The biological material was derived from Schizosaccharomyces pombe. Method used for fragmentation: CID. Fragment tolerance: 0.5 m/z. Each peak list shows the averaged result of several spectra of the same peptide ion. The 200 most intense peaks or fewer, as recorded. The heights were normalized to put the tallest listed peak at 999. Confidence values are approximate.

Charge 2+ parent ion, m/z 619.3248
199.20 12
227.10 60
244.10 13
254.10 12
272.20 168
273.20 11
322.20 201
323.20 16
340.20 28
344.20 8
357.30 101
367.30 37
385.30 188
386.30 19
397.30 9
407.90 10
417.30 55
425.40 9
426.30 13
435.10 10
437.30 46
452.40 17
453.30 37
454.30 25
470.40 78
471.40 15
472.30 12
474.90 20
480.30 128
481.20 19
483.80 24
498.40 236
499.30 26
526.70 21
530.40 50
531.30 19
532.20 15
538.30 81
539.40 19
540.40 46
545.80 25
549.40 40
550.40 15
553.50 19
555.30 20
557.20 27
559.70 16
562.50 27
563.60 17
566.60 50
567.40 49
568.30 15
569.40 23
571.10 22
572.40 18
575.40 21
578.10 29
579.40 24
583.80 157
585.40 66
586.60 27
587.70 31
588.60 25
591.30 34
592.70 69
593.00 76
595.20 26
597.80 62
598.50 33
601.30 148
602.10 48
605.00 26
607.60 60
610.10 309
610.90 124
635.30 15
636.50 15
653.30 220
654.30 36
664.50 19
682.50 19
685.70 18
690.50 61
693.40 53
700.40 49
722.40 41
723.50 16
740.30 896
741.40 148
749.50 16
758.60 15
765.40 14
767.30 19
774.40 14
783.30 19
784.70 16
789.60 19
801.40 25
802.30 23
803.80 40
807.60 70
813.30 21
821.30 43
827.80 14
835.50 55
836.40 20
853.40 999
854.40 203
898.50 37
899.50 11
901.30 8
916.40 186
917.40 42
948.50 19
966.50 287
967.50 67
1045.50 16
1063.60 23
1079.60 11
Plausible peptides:
- TGLILSDTDFR (firm)
PTMs: none | Monoisotopic mass: 1236.6350 Da | Matched intensity: 66% | Bond coverage: 8 of 10 | From protein: Putative endoplasmic reticulum metallopeptidase 1 (erm1, O94702) | Protein positions: 274-284 | Organism: Schizosaccharomyces pombe
Fragment matches:
* 322.20 = y2
* 437.30 = y3
* 538.30 = y4
* 653.30 = y5
* 740.30 = y6
* 853.40 = y7
* 966.50 = y8
* 483.80 = y8++
* 272.20 = b3
* 385.30 = b4
* 498.40 = b5
* 585.40 = b6
* 700.40 = b7
* 801.40 = b8
* 916.40 = b9
* 1063.60 = b10
* 722.40 = y6-H2O
* 835.50 = y7-H2O
* 367.30 = b4-H2O
* 480.30 = b5-H2O
* 898.50 = b9-H2O
* 357.30 = a4
* 610.10 = prec-H2O++
* 386.30 = b4 iso1
* 481.20 = b5-H2O iso1
* 499.30 = b5 iso1
* 539.40 = y4 iso1
* 586.60 = b6 iso1
* 654.30 = y5 iso1
* 723.50 = y6-H2O iso1
* 741.40 = y6 iso1
* 854.40 = y7 iso1
* 899.50 = b9-H2O iso1
* 917.40 = b9 iso1
* 967.50 = y8 iso1